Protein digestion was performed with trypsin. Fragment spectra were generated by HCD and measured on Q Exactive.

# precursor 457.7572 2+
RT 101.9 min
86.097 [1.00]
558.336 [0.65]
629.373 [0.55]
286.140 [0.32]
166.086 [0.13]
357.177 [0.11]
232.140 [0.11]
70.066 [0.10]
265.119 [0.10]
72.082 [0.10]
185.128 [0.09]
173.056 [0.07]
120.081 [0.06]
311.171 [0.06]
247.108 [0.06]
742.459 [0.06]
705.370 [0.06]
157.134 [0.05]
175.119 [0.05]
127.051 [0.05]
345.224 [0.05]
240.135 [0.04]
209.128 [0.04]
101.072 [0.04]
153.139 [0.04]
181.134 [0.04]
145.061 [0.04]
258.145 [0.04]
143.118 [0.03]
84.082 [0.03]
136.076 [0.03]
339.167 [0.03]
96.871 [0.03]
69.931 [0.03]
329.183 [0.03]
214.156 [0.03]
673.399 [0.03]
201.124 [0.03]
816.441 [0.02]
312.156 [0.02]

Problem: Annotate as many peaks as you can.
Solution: 86.097 imm. L/I | 558.336 y5+ | 629.373 y6+ | 286.140 b3+ | 357.177 b4+ | 232.140 y2+ | 72.082 imm. V | 185.128 internal LA | 173.056 b2+ | 742.459 y7+ | 157.134 internal LA-CO | 175.119 y1+ | 345.224 y3+ | 145.061 a2+ | 258.145 a3+ | 339.167 b4-H2O+ | 329.183 a4+

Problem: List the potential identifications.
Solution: GDLAVNIGR [almost certain, 99%]

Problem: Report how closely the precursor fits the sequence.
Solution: The mass error is +1.9 ppm, as the calculated m/z is 457.7563.